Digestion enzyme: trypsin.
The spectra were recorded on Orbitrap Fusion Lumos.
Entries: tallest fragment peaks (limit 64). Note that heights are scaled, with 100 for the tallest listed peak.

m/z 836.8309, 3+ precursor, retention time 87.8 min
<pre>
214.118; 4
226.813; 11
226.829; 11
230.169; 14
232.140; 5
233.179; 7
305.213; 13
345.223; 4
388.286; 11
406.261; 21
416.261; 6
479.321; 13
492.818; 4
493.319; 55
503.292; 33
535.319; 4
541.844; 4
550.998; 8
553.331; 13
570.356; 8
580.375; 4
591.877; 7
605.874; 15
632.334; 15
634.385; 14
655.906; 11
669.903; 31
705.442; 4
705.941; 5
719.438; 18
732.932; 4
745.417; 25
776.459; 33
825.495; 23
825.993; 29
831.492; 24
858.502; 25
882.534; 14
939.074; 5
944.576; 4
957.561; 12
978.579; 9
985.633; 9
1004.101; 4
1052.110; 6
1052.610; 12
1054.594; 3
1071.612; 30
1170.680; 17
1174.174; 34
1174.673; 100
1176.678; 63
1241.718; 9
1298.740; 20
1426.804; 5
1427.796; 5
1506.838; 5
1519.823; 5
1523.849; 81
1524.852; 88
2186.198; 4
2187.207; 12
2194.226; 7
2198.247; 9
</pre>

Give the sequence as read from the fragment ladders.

In neutral form, the 3+ precursor at m/z 836.8309 has a mass of 2507.471 Da.

From a start of water plus a proton (19.018), the y ions read from the C-terminal end:
y2 232.140: +213.122 = a gap consistent with G + R, or N + V
y3 345.223: +113.083 = L/I
y4 416.261: +71.038 = A
y5 503.292: +87.031 = S
y6 632.334: +129.042 = E
y7 745.417: +113.083 = L/I
y8 858.502: +113.085 = L/I
y9 957.561: +99.059 = V
y10 1071.612: +114.051 = N
y11 1170.680: +99.068 = V
y12 1241.718: +71.038 = A
y13 1298.740: +57.022 = G
y14 1426.804: +128.064 = Q
y15 1523.849: +97.045 = P
MH+ minus the last y ion: 984.63 = a gap, not read here

Stepping through the b ions from the N-terminus, beginning from a proton (1.007):
b1 406.261: +405.254 = T with the terminal +304.21
b2 553.331: +147.070 = F
b3 985.633: +432.302 = K(+304.21)

What the steps support is [+304.2071]-TFK[+304.2071]PQGAVNVLLESAL(213.122 Da); they leave the rest open. I and L are not distinguished.

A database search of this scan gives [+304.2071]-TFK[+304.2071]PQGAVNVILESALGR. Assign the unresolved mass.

Gap 213.122 -> GR (213.123)
Its calculated mass is 2507.472 Da, and the precursor gives 2507.471.

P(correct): 99%
Fragment assignments:
m/z 232.140: y2
m/z 345.223: y3
m/z 416.261: y4
m/z 503.292: y5
m/z 632.334: y6
m/z 745.417: y7
m/z 858.502: y8
m/z 957.561: y9
m/z 1071.612: y10
m/z 1170.680: y11
m/z 1241.718: y12
m/z 1298.740: y13
m/z 1426.804: y14
m/z 1523.849: y15
m/z 978.579: y16^2
m/z 1052.110: y17^2
m/z 406.261: b1
m/z 553.331: b2
m/z 985.633: b3
m/z 493.319: b3^2
m/z 541.844: b4^2
m/z 605.874: b5^2
m/z 634.385: b6^2
m/z 669.903: b7^2
m/z 719.438: b8^2
m/z 776.459: b9^2
m/z 825.993: b10^2
m/z 882.534: b11^2
m/z 939.074: b12^2
m/z 1054.594: y10-NH3
m/z 535.319: b2-H2O
m/z 214.118: int VN
m/z 580.375: int FK[+304.2071]
m/z 305.213: intact tag
m/z 1052.610: y17^2 13C
m/z 1427.796: y14 13C
m/z 1524.852: y15 13C